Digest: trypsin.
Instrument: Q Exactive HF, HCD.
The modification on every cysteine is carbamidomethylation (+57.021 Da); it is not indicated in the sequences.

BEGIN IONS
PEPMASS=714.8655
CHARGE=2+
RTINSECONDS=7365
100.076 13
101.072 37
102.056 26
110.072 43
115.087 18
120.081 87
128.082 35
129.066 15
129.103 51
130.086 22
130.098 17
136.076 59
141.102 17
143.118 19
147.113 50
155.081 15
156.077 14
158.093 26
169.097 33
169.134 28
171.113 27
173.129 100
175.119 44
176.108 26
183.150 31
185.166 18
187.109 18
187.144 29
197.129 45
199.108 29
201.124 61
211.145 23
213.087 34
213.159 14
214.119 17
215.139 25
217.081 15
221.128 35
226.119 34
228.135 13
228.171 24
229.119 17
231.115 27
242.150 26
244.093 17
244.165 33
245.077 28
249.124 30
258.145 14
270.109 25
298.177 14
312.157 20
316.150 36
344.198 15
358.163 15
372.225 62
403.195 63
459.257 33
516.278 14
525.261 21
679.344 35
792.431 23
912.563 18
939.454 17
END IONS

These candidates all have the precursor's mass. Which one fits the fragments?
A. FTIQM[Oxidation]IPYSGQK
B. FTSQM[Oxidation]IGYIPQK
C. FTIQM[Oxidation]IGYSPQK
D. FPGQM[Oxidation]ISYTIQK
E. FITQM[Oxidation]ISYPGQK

Option C: FTIQM[Oxidation]IGYSPQK. Matches (b and y ions) = 5 for A, 3 for B, 7 for C, 1 for D and 4 for E.

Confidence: confident
Fragment assignments: immonium Q 101.072, immonium F 120.081, y1-H2O 129.103, y1-NH3 130.086, immonium Y 136.076, y1 147.113, a2 221.128, b2-H2O 231.115, b2 249.124, y2-NH3 258.145, b3-H2O 344.198, y3 372.225, y4 459.257, y9-H2O²⁺ 525.261, y6 679.344, y7 792.431, y8 939.454